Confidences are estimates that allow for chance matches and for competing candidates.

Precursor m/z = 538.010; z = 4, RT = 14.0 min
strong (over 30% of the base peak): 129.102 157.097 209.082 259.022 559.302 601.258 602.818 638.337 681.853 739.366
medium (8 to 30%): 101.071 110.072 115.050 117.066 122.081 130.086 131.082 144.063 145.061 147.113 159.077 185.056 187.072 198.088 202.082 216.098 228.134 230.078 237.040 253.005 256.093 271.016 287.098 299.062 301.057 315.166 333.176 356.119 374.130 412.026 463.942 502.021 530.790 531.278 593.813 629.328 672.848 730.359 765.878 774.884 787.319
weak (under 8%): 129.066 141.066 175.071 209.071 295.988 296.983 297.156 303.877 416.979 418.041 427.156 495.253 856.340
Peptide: VGASGGGDADSASGSGTRKPTGEK
P(correct): 99%
Other contenders: none
Modifications: none
Molecular formula: C84H141N29O37
Calculated mass: 2148.0043 Da
Peak annotations: 602.818 (y12++), 681.853 (y14++), 638.337 (y13++), 739.366 (y15++), 157.097 (b2), 559.302 (y11++), 129.102 (a2), 601.258 (b8), 159.077 (int(AS)), 131.082 (int(AS-CO)), 228.134 (b3), 593.813 (y12-H2O++), 145.061 (int(SG)), 147.113 (y1), 187.072 (int(DA)), 672.848 (y14-H2O++), 531.278 (y5), 774.884 (y16++), 130.086 (y1-NH3), 230.078 (int(GGD)), 333.176 (y3), 765.878 (y16-H2O++), 530.790 (y10++), 730.359 (y15-H2O++), 629.328 (y13-H2O++), 315.166 (b4), 101.071 (int(GA-CO)), 287.098 (int(GGGD)), 198.088 (int(GAS-H2O)), 787.319 (b10), 117.066 (int(SG-CO)), 115.050 (int(GG)), 216.098 (int(GAS)), 202.082 (int(SGG)), 856.340 (b11-H2O), 141.066 (int(AS-H2O)), 129.066 (int(GA)), 297.156 (b4-H2O)

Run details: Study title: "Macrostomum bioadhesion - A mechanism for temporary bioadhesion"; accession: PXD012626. The sample was sourced from Macrostomum lignano. Sample details: strain: DV1. Digestion: trypsin. The measurements used Q Exactive as the mass spectrometer and HCD for fragmentation.